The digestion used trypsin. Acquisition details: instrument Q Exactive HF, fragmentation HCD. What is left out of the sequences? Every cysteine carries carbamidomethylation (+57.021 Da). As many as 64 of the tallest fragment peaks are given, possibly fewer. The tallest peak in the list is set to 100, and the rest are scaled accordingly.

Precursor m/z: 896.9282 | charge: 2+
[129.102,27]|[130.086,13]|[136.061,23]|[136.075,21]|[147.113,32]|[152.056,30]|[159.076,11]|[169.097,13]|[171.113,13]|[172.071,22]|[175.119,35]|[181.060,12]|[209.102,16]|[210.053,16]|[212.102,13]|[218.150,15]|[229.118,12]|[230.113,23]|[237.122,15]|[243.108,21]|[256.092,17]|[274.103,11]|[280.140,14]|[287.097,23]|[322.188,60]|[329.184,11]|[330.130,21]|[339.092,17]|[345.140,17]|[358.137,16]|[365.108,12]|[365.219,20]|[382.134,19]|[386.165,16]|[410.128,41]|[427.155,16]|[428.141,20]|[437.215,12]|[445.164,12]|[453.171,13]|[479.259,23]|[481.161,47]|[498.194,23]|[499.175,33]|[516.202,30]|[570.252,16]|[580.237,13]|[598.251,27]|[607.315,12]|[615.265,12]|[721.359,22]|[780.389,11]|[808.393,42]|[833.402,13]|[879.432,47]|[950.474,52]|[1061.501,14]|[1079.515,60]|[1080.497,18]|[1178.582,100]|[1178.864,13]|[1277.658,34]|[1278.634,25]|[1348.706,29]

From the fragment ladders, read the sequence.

Since the precursor at m/z 896.9282 has charge 2+, its neutral mass is 1791.842 Da.

y series, reading in from the C-terminus, initial value water plus a proton (19.018):
y1 147.113: +128.095 = K
y2 218.150: +71.037 = A
y3 365.219: +147.069 = F
y4 479.259: +114.040 = N
y5 607.315: +128.056 = Q
y6 721.359: +114.044 = N
y7 808.393: +87.034 = S
y8 879.432: +71.039 = A
y9 950.474: +71.042 = A
y10 1079.515: +129.041 = E
y11 1178.582: +99.067 = V
y12 1277.658: +99.076 = V
y13 1348.706: +71.048 = A
Last y ion to whole peptide (MH+): 444.14 = a gap, not read here

The b-ion series, read from the N-terminus, with a start of 1.007 (one proton):
b2 172.071: +171.064 = tentatively G + N, order unknown
b3 287.097: +115.026 = D
b5 445.164: +158.067 = tentatively A + S, or G + T, order unknown
b6 516.202: +71.038 = A
b7 615.265: +99.063 = V

Partial sequence: [171.064]D[158.067]AVVEAASNQNFAK.

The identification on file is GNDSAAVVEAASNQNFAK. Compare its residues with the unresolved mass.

Gap 171.064 -> GN (171.064)
Gap 158.067 -> SA (158.069)
Calculated mass 1791.839 Da; observed 1791.842 Da.

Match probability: 0.98
What each peak is:
- 129.102: y1-H2O
- 130.086: y1-NH3
- 147.113: y1
- 159.076: SA internal
- 171.113: AV internal
- 172.071: b2
- 212.102: SAA-H2O internal
- 218.150: y2
- 229.118: VE internal
- 230.113: SAA internal
- 243.108: NQ internal
- 256.092: DSA-H2O internal
- 274.103: DSA internal
- 287.097: b3
- 329.184: SAAV internal
- 345.140: DSAA internal
- 365.219: y3
- 427.155: b5-H2O
- 428.141: b5-NH3
- 445.164: b5
- 479.259: y4
- 498.194: b6-H2O
- 499.175: b6-NH3
- 516.202: b6
- 598.251: b7-NH3
- 607.315: y5
- 615.265: b7
- 721.359: y6
- 808.393: y7
- 879.432: y8
- 950.474: y9
- 1061.501: y10-H2O
- 1079.515: y10
- 1178.582: y11
- 1277.658: y12
- 1348.706: y13